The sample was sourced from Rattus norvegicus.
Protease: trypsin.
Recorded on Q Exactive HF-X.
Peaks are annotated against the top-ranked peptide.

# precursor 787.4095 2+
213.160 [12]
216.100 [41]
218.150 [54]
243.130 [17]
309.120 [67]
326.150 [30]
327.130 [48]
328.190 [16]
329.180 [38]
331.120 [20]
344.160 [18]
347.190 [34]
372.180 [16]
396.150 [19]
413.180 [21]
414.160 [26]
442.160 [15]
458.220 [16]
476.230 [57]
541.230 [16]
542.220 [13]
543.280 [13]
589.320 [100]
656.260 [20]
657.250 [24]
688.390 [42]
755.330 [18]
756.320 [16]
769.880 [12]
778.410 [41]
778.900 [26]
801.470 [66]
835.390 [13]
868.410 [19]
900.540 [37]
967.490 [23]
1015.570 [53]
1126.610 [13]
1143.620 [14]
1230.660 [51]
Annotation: 218.150 = y2 +AK | 347.190 = y3 +E | 476.230 = y4 +E | 589.320 = y5 +L | 688.390 = y6 +V | 801.470 = y7 +L | 900.540 = y8 +V | 1015.570 = y9 +D | 1143.620 = y10 +Q | 1230.660 = y11 +S | 216.100 = b2 +QS | 344.160 = b3 +Q | 329.180 = y3-18 | 458.220 = y4-18 | 1126.610 = y10-17 | 326.150 = b3-18 | 327.130 = b3-17 | 413.180 = b4-18 | 414.160 = b4-17 | 541.230 = b5-18 | 542.220 = b5-17 | 656.260 = b6-18 | 657.250 = b6-17 | 755.330 = b7-18 | 756.320 = b7-17 | 868.410 = b8-18 | 967.490 = b9-18 | 778.410 = precursor-18(2+) | 778.900 = precursor-17(2+) | 213.160 = VL internal | 372.180 = LEE internal
Peptide matches:
  QSQSQDVLVLEEAK: 99%
Mods: none | Theoretical neutral mass: 1572.7995 Da | Share of listed intensity explained: 84% | Cleavages seen: 11 of 13 | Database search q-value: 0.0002 | Taxon: Rattus norvegicus | Residues the ladder does not order: Q1-S2, A13-K14